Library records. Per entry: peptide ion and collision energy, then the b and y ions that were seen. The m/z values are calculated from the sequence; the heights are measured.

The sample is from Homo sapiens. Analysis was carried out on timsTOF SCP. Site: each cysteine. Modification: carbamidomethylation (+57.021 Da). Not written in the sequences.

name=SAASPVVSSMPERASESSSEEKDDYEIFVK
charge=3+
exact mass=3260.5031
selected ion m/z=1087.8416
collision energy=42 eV
         m/z        Abund   assignment
     230.114           70           b3
     317.146           83           b4
     506.334           60           y4
     650.322          100        b13++
     786.399           31           b9

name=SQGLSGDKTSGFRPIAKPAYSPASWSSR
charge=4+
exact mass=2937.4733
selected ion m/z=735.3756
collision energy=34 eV
         m/z        Abund   assignment
     216.098           39           b2
     273.119           48           b3
     349.183           77           y3
     386.203           41           b4
     395.696           68         y7++
     439.212           33         y8++
     473.235           44           b5
     535.262           27           y4
     604.788           43        y11++
     622.294           75           y5
     661.328           70        b13++
     693.331           53           y6
     766.397           34        b15++
     790.384          100           y7
     865.963           49        b17++
     877.416           62           y8
    1040.480           50           y9
    1075.055           52        b21++
    1208.569           36          y11

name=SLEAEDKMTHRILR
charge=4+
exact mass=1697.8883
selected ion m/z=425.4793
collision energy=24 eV
         m/z        Abund   assignment
     347.727           81         y5++
     398.251           51         y6++
     401.287           77           y3
     463.771          100         y7++
     527.819           71         y8++
     585.332           69         y9++
     649.854           92        y10++
     685.372           79        y11++
     694.447           48           y5
     795.495           30           y6